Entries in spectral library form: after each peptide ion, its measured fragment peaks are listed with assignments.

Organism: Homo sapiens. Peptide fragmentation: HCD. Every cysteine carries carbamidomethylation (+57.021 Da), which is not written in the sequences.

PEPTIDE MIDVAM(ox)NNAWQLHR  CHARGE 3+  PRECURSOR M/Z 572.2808
• 120.082|45
• 129.103|50
• 136.077|51
• 138.056|40
• 147.114|41
• 159.093|46 imm. W
• 172.117|307
• 175.120|205 y1
• 187.109|102 int. DV-CO
• 213.161|43
• 215.104|89 int. DV
• 217.138|1000 a2
• 229.120|36 int. ID
• 245.133|131 b2
• 286.142|80 int. DVA
• 312.180|215 y2
• 326.246|94
• 359.267|48
• 360.161|133 b3
• 425.264|185 y3
• 447.166|33 int. AM(ox)NN
• 553.326|180 y4
• 561.288|36 y9-CH4SO++
• 588.291|44
• 593.288|73 y9++
• 596.808|84 y10-CH4SO++
• 620.292|53 y10-NH3++
• 627.317|60
• 628.805|147 y10++
• 678.341|56 y11++
• 695.339|50
• 703.854|89 y12-CH4SO++
• 704.360|101 y12-CH4SO++ 13C
• 727.341|67 y12-NH3++
• 735.853|227 y12++
• 739.406|253 y5
• 792.397|59 y13++
• 810.443|139 y6
• 924.487|89 y7
• 1038.528|166 y8
P(correct): 99%